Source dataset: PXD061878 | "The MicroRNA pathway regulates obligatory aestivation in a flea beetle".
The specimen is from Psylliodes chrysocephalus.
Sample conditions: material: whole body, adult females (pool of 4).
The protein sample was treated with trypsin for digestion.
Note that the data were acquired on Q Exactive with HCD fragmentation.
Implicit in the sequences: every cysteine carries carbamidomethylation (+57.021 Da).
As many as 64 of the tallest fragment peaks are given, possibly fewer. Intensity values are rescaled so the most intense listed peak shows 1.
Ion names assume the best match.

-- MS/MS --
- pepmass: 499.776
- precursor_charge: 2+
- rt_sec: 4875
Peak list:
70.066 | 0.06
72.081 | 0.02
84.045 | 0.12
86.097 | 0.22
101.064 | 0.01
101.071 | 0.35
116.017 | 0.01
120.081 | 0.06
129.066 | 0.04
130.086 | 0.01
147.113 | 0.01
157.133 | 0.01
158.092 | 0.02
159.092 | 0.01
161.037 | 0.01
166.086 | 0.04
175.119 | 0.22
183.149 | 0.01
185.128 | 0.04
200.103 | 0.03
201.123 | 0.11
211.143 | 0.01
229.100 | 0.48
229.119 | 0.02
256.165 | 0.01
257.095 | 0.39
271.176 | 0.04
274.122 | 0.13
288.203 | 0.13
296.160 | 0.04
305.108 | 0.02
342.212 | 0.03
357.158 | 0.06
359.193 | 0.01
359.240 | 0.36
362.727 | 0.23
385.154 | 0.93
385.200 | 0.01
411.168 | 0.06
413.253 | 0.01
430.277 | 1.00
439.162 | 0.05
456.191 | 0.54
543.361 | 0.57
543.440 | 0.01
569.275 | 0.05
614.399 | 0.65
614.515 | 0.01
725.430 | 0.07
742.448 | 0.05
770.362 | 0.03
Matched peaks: {"y1 +R": 175.119, "y2 +L": 288.203, "y3 +A": 359.240, "y4 +A": 430.277, "y5 +L": 543.361, "y6 +A": 614.399, "y7 +Q[-17.0265]": 725.430, "b2 +CL": 274.122, "b3 +Q[-17.0265]": 385.154, "b4 +A": 456.191, "b5 +L": 569.275, "y1-NH3": 158.092, "y2-NH3": 271.176, "y3-NH3": 342.212, "y4-NH3": 413.253, "b4-NH3": 439.162, "a3": 357.158, "int. AL-CO": 157.133, "int. AL": 185.128, "int. ALA": 256.165, "int. LQ[-17.0265]A": 296.160, "Imm-L/I": 86.097}
Top hit: CLQ[-17.0265]ALAALR (0.65)
Precursor neutral mass: 997.537 Da